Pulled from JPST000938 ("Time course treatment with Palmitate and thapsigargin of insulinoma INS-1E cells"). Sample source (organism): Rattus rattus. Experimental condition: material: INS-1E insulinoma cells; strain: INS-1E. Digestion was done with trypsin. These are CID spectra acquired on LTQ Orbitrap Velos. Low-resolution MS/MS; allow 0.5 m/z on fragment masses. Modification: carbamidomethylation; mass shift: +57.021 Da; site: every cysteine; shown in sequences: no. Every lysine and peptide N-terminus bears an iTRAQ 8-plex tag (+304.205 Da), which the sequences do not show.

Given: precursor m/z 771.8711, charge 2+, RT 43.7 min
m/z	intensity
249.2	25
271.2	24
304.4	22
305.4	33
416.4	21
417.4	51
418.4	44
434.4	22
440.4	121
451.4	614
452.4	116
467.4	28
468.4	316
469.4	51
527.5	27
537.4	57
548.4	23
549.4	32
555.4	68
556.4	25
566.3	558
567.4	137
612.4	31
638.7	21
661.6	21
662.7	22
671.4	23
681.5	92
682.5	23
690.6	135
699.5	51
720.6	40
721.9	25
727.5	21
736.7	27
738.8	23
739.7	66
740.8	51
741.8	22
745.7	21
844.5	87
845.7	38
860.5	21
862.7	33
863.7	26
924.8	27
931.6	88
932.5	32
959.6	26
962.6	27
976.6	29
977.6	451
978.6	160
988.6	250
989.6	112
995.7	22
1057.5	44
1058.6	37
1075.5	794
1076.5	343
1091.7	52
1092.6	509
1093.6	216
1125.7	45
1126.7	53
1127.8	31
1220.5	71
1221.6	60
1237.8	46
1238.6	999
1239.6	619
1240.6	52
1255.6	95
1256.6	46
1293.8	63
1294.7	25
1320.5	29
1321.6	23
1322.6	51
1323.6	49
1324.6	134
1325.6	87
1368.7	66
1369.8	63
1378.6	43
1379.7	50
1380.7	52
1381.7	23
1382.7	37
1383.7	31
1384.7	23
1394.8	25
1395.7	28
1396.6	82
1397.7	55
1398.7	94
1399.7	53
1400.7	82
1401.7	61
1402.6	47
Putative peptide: YSGSYN[Deamidated]DYLR (prob. 99%)
Formula: C62[13C]7H99N16[15N]O23
Calculated mass: 1541.7305 Da
Error: -1.8 ppm
Cleavages seen: 9 of 9
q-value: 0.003
From protein: RNA-binding protein 14 (Rbm14, M0R9Q1)
Protein positions: 648-657
Fragment ions: 271.2 (y2-NH3) | 434.4 (y3-NH3) | 440.4 (a1) | 451.4 (y3) | 452.4 (y3 isotope) | 468.4 (b1) | 469.4 (b1 isotope) | 537.4 (b2-H2O) | 548.4 (y4-H2O) | 549.4 (y4-NH3) | 555.4 (b2) | 556.4 (b2 isotope) | 566.3 (y4) | 567.4 (y4 isotope) | 612.4 (b3) | 671.4 (a4) | 681.5 (b4-H2O or y5) | 699.5 (b4) | 844.5 (y6 or b5-H2O) | 862.7 (b5) | 931.6 (y7) | 932.5 (y7 isotope) | 959.6 (b6-H2O) | 977.6 (b6) | 978.6 (b6 isotope) | 988.6 (y8) | 989.6 (y8 isotope) | 1057.5 (y9-H2O) | 1075.5 (y9) | 1076.5 (y9 isotope) | 1092.6 (b7) | 1093.6 (b7 isotope) | 1238.6 (b8-NH3) | 1239.6 (b8-NH3 isotope) | 1255.6 (b8) | 1256.6 (b8 isotope) | 1368.7 (b9) | 1369.8 (b9 isotope)